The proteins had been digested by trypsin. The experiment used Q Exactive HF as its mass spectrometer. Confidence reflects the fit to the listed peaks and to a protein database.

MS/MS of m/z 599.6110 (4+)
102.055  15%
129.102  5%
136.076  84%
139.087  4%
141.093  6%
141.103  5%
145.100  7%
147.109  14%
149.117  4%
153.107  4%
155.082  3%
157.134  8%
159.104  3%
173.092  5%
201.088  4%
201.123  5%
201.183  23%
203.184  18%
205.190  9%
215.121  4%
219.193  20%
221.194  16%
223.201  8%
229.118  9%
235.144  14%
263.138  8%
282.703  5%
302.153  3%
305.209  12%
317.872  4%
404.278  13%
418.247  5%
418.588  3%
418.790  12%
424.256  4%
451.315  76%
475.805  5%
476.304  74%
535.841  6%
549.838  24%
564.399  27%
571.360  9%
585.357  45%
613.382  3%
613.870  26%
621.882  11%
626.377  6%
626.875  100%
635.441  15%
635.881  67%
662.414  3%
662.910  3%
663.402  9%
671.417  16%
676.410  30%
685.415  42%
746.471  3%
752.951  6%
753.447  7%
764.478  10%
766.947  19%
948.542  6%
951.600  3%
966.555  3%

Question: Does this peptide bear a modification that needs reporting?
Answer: Yes. Present: an iTRAQ 8-plex tag on the N-terminus, an iTRAQ 8-plex tag on K2 and an iTRAQ 8-plex tag on K13.

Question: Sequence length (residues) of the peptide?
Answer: 13 amino acid residues.

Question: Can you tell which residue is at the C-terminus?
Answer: Lysine (K).

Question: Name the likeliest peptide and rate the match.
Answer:
* (+304.21)-VK(+304.21)DFATVYVEAIK(+304.21) - very strong

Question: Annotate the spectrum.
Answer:
451.315 → y1+
564.399 → y2+
282.703 → y2++
635.441 → y3+
764.478 → y4+
613.870 → y8++
404.278 → b1+
418.790 → b2++
951.600 → b3+
476.304 → b3++
549.838 → b4++
585.357 → b5++
635.881 → b6++
685.415 → b7++
766.947 → b8++
746.471 → y4-H2O+
626.875 → b6-H2O++
676.410 → b7-H2O++
155.082 → internal AT-H2O
173.092 → internal AT
201.123 → internal TV
229.118 → internal VE
235.144 → internal VY-CO
263.138 → internal VY
102.055 → imm(E)
136.076 → imm(Y)
305.209 → cleaved tag

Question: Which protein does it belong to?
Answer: Apolipoprotein A-I (APOA1, P15497, Bos taurus), residues 34 to 46; the same sequence is also encoded elsewhere (other genes: 3).

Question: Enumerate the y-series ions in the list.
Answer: y1, y2, y3, y4 and y8.